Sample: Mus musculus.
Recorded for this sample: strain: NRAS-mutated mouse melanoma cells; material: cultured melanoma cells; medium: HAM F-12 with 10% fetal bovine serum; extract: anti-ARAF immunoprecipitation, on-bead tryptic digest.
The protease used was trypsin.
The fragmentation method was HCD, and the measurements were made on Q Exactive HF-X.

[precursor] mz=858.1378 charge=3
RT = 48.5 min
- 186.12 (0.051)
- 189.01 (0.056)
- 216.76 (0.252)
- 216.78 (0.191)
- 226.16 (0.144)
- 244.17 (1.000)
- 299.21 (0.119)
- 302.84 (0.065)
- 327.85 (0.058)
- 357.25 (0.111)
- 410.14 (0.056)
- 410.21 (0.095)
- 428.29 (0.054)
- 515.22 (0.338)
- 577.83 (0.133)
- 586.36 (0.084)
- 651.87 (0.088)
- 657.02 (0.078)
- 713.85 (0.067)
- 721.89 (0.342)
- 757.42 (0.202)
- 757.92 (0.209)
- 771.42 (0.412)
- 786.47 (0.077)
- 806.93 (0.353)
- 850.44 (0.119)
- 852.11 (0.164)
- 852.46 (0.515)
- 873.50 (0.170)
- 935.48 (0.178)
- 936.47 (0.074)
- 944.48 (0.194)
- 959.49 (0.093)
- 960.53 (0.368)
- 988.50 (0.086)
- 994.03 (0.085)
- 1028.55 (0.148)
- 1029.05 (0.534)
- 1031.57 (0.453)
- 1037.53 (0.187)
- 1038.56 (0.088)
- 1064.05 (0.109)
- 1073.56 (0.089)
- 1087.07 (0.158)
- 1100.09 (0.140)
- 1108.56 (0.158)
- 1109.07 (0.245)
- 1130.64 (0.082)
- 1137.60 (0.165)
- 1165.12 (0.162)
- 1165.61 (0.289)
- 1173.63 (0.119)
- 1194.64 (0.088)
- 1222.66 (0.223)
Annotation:
244.17: y2
357.25: y3
428.29: y4
586.36: y6
786.47: y8
873.50: y9
960.53: y10
1031.57: y11
1130.64: y12
1037.53: y21^2
1087.07: y22^2
1137.60: y23^2
1222.66: y25^2
186.12: b2
299.21: b3
577.83: b11^2
721.89: b14^2
771.42: b15^2
806.93: b16^2
850.44: b17^2
944.48: b19^2
994.03: b20^2
1108.56: b23^2
1165.12: b24^2
226.16: y2-H2O
1028.55: y21-H2O^2
935.48: b19-H2O^2
1064.05: b22-H2O^2
852.46: prec-NH3^3
1109.07: b23^2 M+1
Candidate: KGLTVVTRSPDSSNVASSTVGTALPK, probability 99%
Calculated mass: 2571.3868 Da
Error: +1.9 ppm
Intensity explained: 65%
Cleavages seen: 16 of 25
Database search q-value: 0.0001
Species: Mus musculus
Stretches of unproven order: V6-D11, S12-N14, G21-T22, P25-K26